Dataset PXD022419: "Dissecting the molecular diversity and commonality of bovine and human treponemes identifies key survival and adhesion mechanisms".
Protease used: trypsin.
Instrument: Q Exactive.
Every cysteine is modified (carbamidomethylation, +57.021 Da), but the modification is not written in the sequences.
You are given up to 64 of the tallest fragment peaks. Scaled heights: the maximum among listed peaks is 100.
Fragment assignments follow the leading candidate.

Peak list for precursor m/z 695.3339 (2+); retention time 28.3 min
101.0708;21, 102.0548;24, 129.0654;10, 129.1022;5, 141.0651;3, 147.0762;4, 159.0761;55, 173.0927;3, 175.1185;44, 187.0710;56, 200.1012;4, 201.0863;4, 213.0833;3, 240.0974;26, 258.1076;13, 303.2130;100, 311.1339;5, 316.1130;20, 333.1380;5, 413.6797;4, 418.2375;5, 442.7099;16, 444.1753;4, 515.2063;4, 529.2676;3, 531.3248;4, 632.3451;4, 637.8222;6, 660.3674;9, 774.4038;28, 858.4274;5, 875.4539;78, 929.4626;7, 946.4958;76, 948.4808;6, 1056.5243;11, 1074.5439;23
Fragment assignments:
immonium Q 101.0708
immonium E 102.0548
a(2) 159.0761
int(AT) 173.0927
y(1) 175.1185
b(2) 187.0710
int(QA) 200.1012
int(AE) 201.0863
int(EQ-H2O) 240.0974
int(EQ) 258.1076
y(2) 303.2130
b(3) 316.1130
y(3) 418.2375
b(4) 444.1753
b(5) 515.2063
y(9)-NH3++ 529.2676
y(4) 531.3248
y(11)++ 637.8222
y(5) 660.3674
y(6) 774.4038
y(7)-NH3 858.4274
y(7) 875.4539
y(8)-NH3 929.4626
y(8) 946.4958
y(9)-H2O 1056.5243
y(9) 1074.5439
Likeliest peptide: DAEQATNELDKR (99%)
Modified residues: none
Cleavages seen: 11 of 11
From protein: Uncharacterized protein (HMPREF9195_00429, A0AA87NTM1)
Residues: 719-730
Stretches of unproven order: none